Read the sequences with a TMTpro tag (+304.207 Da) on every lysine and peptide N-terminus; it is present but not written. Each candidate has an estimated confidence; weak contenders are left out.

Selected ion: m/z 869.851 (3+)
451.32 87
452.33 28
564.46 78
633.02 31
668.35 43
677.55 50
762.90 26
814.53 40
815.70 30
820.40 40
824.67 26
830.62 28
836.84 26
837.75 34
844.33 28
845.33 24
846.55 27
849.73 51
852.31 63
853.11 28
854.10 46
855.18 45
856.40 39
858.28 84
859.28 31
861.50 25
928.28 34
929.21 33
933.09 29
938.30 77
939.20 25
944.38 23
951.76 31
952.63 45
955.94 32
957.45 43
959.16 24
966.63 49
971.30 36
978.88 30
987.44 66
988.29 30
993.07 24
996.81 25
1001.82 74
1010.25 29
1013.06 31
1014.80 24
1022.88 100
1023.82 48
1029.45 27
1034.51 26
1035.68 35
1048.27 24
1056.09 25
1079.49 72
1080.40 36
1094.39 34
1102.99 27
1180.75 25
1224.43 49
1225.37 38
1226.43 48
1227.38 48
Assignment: RFLEHMQDKHIIK, tentative, 40%; or VFTTVSQITAIEAQHLLK, speculative, 20%
Observed mass: 2606.531 Da
Identified fragments (first sequence):
* 451.32 = y1 +K
* 564.46 = y2 +I
* 677.55 = y3 +I
* 814.53 = y4 +H
* 944.38 = y10 2+
* 987.44 = b5
* 1022.88 = b11 2+
* 1079.49 = b12 2+ +I
* 452.33 = y1 isotope
* 988.29 = b5 isotope

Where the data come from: The analysed material came from Homo sapiens. HEK293T cells were subjected to Torin1 treatment or withdrawal of single amino acids, and newly synthesized proteins were labelled with azidohomoalanine, enriched on streptavidin and quantified by TMTpro 16plex. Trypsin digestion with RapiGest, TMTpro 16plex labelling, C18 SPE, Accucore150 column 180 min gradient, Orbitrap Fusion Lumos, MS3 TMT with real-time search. Sample conditions: strain: HEK293T; material: cultured cells; extract: AHA-labelled newly synthesized proteins, streptavidin enrichment. Protein cleavage by trypsin. Spectra from Orbitrap Fusion Lumos, fragmentation method CID. Fragment masses are of low resolution, good to about 0.5 m/z.